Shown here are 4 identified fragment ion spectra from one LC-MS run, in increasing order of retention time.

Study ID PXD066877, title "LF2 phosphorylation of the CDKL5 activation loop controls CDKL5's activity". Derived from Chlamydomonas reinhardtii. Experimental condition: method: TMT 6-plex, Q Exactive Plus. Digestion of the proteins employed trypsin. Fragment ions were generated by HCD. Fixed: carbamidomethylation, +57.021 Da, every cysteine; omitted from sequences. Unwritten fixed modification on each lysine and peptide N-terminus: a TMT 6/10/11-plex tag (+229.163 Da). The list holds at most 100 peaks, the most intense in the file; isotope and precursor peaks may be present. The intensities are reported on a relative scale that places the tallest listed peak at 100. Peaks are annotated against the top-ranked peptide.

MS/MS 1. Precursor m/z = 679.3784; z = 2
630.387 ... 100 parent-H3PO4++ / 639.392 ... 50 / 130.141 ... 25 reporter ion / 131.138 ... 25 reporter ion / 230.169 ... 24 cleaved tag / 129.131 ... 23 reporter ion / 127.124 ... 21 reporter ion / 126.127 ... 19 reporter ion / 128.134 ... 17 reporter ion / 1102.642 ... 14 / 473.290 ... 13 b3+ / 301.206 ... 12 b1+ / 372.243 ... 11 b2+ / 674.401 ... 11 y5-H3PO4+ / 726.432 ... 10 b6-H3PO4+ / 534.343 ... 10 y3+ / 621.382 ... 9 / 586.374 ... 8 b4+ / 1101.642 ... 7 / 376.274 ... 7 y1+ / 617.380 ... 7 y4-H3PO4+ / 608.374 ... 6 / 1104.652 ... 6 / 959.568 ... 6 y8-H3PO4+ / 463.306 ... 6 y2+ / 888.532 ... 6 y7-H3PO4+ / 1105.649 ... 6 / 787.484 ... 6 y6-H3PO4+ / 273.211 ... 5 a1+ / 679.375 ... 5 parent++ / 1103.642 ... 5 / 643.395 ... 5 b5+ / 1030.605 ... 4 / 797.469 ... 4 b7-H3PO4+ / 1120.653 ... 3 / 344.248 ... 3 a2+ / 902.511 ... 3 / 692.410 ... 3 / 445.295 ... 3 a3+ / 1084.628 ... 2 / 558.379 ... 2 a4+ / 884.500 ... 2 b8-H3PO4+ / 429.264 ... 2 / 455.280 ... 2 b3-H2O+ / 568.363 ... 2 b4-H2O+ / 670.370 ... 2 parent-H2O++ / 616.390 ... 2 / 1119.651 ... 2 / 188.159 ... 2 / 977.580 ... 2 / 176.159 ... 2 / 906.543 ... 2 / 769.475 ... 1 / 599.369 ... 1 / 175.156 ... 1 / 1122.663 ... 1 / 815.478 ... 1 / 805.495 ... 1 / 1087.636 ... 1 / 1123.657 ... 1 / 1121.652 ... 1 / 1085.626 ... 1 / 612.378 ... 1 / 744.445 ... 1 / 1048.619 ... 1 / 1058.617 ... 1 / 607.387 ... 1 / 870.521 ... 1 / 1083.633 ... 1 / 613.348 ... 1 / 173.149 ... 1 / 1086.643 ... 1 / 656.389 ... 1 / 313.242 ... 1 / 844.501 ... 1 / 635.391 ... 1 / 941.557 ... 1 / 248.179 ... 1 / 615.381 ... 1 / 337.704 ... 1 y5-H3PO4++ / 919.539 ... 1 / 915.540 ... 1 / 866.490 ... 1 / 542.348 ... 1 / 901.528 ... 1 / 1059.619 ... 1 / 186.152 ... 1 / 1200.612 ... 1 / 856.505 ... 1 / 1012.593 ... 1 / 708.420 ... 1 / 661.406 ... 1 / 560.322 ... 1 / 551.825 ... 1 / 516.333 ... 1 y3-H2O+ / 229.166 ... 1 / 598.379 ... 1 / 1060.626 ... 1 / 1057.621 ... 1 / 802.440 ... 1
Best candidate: AATLGT[Phospho]ASK (0.85); or AATLGTAS[Phospho]K (0.15)
Modified residues: phosphorylation on T6
Elemental formula: C50[13C]8H103N12[15N]2O20P
Cleavages seen: 8 of 8

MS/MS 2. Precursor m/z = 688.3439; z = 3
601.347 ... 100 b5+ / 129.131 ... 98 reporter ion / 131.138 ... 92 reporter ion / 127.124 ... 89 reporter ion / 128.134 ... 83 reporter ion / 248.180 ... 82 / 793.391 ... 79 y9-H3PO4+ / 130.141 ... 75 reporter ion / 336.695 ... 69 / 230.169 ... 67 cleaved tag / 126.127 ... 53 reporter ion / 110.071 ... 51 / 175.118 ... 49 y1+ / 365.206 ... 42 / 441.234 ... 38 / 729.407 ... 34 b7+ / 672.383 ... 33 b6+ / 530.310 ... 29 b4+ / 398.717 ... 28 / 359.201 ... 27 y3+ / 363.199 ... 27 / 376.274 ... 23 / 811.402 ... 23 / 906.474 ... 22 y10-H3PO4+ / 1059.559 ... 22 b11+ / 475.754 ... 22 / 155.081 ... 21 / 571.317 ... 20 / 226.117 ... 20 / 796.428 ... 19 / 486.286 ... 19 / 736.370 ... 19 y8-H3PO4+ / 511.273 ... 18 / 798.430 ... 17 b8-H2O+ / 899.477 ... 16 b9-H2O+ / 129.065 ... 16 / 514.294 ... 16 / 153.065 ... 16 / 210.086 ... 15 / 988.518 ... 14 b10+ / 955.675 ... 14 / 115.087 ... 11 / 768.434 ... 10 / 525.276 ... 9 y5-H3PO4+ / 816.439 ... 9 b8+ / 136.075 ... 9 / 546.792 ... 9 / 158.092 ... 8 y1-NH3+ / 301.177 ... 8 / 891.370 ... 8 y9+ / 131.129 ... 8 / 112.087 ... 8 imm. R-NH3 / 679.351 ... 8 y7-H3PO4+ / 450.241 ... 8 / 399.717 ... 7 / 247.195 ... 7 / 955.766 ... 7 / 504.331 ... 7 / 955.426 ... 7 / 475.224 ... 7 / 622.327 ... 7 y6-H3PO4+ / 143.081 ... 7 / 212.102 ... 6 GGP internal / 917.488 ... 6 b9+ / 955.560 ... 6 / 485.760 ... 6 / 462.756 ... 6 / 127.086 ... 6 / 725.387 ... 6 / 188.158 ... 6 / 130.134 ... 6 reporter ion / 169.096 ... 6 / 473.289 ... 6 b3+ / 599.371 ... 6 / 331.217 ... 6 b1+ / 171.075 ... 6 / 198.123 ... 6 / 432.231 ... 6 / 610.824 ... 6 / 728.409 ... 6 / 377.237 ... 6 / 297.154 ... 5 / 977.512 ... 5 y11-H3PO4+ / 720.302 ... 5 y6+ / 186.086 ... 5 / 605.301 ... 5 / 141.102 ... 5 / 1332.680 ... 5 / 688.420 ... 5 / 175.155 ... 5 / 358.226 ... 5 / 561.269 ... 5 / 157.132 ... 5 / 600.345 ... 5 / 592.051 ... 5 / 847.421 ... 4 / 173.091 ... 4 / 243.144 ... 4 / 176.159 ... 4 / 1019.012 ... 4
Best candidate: TAAGAAGSTAAIGGGPPS[Phospho]PSR (0.98)
Modified residues: phosphorylation on S18
Elemental formula: C80[13C]4H141N25[15N]O32P
Cleavages seen: 14 of 20

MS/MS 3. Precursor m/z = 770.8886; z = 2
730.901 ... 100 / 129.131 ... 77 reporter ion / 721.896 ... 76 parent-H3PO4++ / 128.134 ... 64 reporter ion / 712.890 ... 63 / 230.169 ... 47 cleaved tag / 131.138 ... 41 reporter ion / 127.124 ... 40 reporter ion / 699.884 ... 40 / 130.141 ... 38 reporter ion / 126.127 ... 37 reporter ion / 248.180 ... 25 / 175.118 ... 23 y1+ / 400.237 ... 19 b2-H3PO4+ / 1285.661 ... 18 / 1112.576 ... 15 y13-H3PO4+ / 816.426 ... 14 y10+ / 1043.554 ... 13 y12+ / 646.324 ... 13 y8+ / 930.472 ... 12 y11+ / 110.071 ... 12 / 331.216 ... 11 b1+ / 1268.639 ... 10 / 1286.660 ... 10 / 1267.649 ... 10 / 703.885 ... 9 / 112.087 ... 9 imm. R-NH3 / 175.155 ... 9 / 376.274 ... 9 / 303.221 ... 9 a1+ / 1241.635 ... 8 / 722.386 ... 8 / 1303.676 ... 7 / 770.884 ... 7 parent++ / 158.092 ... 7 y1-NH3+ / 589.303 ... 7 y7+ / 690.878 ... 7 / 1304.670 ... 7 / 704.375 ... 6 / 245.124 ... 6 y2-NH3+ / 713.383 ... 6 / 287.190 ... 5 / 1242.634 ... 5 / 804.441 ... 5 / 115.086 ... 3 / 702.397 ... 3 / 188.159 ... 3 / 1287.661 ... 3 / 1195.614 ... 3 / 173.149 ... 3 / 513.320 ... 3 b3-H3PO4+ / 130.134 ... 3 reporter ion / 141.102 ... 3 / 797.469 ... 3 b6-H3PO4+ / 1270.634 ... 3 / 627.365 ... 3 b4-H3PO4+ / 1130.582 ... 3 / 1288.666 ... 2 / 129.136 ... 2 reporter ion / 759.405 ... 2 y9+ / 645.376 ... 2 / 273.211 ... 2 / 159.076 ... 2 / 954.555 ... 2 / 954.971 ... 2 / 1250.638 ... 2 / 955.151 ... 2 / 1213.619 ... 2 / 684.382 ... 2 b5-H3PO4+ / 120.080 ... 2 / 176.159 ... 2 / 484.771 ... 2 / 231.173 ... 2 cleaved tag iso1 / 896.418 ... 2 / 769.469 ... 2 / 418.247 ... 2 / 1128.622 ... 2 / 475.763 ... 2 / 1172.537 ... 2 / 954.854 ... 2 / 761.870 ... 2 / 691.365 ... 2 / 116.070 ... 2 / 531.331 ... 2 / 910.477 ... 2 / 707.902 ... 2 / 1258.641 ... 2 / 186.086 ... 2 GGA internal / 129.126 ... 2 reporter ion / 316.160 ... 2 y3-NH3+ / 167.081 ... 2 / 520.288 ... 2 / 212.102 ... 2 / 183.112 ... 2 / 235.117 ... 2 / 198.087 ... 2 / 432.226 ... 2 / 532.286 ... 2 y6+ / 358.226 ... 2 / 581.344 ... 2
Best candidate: TS[Phospho]LNGLGGGAAASR (0.98)
Modified residues: phosphorylation on S2
Elemental formula: C57[13C]4H107N19[15N]O24P
Cleavages seen: 9 of 13

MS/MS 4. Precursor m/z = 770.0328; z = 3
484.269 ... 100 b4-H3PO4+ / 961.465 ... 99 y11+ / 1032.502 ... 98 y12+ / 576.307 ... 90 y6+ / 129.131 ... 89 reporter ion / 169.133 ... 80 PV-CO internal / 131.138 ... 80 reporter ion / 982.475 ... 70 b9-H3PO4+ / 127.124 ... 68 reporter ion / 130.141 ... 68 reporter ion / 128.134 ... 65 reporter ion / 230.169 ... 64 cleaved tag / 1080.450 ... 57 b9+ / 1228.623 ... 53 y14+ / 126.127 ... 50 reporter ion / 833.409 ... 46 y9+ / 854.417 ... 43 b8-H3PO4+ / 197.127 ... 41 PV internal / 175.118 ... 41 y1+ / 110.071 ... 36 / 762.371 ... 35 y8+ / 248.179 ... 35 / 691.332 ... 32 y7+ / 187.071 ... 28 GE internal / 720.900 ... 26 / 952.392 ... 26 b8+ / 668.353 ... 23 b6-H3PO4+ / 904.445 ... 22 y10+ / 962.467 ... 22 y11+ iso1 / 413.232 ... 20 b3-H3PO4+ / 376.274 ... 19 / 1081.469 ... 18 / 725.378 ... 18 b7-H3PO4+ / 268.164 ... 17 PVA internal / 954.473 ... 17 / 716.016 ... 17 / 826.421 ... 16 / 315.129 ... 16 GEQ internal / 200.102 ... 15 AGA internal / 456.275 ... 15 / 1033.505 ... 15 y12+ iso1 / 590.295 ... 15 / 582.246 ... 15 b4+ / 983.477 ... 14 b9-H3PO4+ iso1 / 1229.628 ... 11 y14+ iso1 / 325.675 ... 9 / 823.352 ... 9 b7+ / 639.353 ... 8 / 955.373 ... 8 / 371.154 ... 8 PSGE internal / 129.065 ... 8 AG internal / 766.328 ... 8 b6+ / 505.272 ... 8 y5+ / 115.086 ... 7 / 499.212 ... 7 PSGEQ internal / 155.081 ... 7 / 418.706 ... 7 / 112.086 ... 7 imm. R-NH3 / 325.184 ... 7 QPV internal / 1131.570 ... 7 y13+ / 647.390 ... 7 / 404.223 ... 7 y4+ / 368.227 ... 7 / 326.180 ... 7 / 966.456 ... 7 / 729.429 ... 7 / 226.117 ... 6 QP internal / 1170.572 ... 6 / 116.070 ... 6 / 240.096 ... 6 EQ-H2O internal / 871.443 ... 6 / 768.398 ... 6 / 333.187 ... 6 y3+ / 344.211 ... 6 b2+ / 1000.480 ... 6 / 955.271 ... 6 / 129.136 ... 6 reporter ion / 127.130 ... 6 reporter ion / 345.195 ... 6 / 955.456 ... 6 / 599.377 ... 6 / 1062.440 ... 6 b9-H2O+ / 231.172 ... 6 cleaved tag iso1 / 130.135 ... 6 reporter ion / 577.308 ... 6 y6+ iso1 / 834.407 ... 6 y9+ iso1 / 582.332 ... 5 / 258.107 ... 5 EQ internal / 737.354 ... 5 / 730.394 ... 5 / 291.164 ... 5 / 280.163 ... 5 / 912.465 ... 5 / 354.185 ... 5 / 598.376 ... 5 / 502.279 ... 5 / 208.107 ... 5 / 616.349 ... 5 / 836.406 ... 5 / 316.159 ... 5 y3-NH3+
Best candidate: GGS[Phospho]APSGEQPVAGAAADATAASR (0.99)
Modified residues: phosphorylation on S3
Elemental formula: C88[13C]4H152N28[15N]O38P
Cleavages seen: 18 of 22